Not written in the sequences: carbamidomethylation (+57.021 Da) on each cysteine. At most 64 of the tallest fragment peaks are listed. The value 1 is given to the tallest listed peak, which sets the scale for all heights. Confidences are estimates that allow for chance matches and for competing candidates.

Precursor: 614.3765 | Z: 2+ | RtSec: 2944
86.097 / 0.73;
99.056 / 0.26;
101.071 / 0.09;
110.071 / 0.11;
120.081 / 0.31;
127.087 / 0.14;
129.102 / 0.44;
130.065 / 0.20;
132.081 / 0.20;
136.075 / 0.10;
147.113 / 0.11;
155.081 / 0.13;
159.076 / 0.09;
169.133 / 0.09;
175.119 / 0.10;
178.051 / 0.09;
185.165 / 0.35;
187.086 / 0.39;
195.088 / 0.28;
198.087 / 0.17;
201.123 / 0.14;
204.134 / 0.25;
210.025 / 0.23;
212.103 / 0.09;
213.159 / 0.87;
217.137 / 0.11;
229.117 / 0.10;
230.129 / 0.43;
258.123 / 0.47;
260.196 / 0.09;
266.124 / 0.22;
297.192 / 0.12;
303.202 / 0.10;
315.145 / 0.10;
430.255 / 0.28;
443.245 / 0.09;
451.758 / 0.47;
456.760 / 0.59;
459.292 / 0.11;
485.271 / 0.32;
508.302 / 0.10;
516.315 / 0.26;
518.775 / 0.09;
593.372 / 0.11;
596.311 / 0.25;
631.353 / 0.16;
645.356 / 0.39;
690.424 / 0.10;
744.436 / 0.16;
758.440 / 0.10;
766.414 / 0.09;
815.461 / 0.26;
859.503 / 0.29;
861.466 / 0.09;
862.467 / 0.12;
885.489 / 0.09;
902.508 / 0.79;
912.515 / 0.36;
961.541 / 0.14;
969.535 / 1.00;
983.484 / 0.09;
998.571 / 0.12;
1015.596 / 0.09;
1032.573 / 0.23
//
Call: VLIPVK[Carbamyl]QYPK [25%]; or something unlisted [75%]
Precursor neutral mass: 1226.738 Da
Fragment ions:
  147.113 y1
  902.508 y7
  451.758 y7++
  1015.596 y8
  508.302 y8++
  213.159 b2
  129.102 y1-H2O
  885.489 y7-NH3
  443.245 y7-NH3++
  998.571 y8-NH3
  185.165 a2
  86.097 imm. L/I
  101.071 imm. Q
  136.075 imm. Y

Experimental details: The sample was sourced from Homo sapiens. Sample details: strain: HEK-293T; material: cells. The digest was prepared with trypsin. Acquired on Q Exactive with HCD.